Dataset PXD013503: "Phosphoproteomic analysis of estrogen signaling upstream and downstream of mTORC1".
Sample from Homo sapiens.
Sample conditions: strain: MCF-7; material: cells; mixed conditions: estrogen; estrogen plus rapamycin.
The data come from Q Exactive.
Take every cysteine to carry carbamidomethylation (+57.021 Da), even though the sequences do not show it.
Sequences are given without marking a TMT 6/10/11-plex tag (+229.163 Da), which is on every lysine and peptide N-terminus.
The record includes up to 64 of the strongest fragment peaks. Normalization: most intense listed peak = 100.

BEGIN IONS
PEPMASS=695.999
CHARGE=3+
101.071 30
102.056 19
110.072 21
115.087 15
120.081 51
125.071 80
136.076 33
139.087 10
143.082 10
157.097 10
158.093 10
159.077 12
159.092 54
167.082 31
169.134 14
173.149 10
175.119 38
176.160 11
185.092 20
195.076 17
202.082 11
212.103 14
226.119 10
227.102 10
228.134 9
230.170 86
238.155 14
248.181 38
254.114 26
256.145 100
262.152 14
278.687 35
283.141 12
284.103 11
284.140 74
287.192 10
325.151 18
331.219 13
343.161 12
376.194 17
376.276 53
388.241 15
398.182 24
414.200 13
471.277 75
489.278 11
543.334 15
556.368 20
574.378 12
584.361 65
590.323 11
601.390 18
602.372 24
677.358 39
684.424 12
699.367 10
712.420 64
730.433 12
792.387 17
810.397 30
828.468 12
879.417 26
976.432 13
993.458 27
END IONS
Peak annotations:
Q immonium: 101.071
y1-NH3: 158.093
W immonium: 159.092
y1: 175.119
intact tag: 230.170
y2: 262.152
b1: 331.219
y3: 376.194
b2: 388.241
internal PWN: 398.182
b3-H3PO4: 471.277
y4: 489.278
b4-H3PO4: 584.361
y5: 590.323
y6: 677.358
b5-H3PO4: 712.420
y7: 792.387
b5: 810.397
y8: 879.417
y9-NH3: 976.432
y9: 993.458
Matches:
1. TGT[+79.9663]LQPWNSDSTLNSR	99%
Formula: C82[13C]4H138N24[15N]O33P
Calculated monoisotopic mass: 2084.9731 Da
Matched intensity: 41%
Backbone bonds with an ion: 12 of 15
From protein: Rac GTPase-activating protein 1 (RACGAP1, Q9H0H5)
Residues: 249-264